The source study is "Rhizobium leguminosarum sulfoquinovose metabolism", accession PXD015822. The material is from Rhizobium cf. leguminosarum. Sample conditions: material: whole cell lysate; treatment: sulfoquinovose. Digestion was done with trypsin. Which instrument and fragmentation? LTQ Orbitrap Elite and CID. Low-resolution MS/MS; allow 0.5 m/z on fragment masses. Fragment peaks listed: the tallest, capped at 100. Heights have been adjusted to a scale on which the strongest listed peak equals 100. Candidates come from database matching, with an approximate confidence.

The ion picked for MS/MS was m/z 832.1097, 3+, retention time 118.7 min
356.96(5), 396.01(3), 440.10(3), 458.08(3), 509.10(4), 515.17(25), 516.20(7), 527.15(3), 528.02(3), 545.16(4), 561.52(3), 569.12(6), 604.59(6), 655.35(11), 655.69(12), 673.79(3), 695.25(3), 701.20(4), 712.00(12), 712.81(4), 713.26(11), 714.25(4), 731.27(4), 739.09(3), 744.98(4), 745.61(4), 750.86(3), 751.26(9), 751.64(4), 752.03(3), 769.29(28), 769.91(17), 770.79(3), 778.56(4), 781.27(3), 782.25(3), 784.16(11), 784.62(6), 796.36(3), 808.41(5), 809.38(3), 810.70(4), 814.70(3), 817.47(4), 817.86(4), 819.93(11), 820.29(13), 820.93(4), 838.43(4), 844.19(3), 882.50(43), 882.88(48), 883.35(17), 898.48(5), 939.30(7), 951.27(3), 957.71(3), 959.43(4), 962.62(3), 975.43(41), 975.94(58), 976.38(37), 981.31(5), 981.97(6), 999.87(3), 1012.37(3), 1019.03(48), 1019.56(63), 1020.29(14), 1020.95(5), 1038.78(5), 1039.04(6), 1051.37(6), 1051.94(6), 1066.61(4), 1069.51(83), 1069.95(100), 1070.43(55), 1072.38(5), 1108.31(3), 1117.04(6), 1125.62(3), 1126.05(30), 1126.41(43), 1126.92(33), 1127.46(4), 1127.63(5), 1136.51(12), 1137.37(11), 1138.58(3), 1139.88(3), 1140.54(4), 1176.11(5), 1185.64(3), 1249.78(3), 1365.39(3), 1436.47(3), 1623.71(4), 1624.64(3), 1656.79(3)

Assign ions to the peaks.
515.17  y5
838.43  y8 +HAD
655.69  y13^2
712.00  y14^2 +L
769.29  y15^2 +D
882.88  y17^2 +LL
975.94  y18^2 +W
1019.03  y19^2 +S
1069.95  y20^2 +T
1126.41  y21^2 +I
751.26  y21^3
784.16  y22^3 +V
731.27  b7
957.71  b9 +LL
1185.64  b11 +DL
1656.79  b16
1039.04  b20^2
713.26  b7-H2O
819.93  b16-H2O^2
516.20  y5 13C
714.25  b7-H2O 13C

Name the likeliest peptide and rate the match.
1) GSVITSWLLDLTADALHADPALSK: 0.99